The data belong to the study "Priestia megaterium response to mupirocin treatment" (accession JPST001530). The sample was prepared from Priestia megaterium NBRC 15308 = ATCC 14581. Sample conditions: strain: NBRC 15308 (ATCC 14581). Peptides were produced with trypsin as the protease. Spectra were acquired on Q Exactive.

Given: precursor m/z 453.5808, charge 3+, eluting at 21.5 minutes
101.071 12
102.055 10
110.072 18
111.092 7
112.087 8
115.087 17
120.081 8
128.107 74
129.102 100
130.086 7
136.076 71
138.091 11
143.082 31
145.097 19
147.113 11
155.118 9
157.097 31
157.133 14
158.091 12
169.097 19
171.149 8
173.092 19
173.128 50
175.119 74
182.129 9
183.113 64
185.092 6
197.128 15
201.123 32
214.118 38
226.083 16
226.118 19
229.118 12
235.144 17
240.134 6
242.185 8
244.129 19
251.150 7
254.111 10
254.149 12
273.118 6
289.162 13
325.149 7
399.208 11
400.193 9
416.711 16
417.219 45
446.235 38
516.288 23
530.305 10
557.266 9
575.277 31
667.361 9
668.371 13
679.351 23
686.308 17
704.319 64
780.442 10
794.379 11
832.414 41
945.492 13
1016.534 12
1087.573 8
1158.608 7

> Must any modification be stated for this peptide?
No, there is none to report.

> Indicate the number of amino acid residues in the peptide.
13 amino acid residues.

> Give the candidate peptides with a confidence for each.
VTAAALKEEGVDR
Confidence: 99%
Other contenders: -

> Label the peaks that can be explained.
* 175.119 = y1
* 446.235 = y4
* 575.277 = y5
* 704.319 = y6
* 832.414 = y7
* 416.711 = y7++
* 945.492 = y8
* 1016.534 = y9
* 1087.573 = y10
* 1158.608 = y11
* 201.123 = b2
* 158.091 = y1-NH3
* 273.118 = y2-NH3
* 557.266 = y5-H2O
* 686.308 = y6-H2O
* 183.113 = b2-H2O
* 254.149 = b3-H2O
* 173.128 = a2
* 214.118 = internal-AAA
* 226.118 = internal-TAA-H2O
* 244.129 = internal-TAA
* 102.055 = imm E
* 112.087 = imm R-NH3
Probable second peptide in the scan: LDYVQGGR [z=2] - b2 229.118, y3 289.162, y4 417.219, y5 516.288, y6 679.351, y7 794.379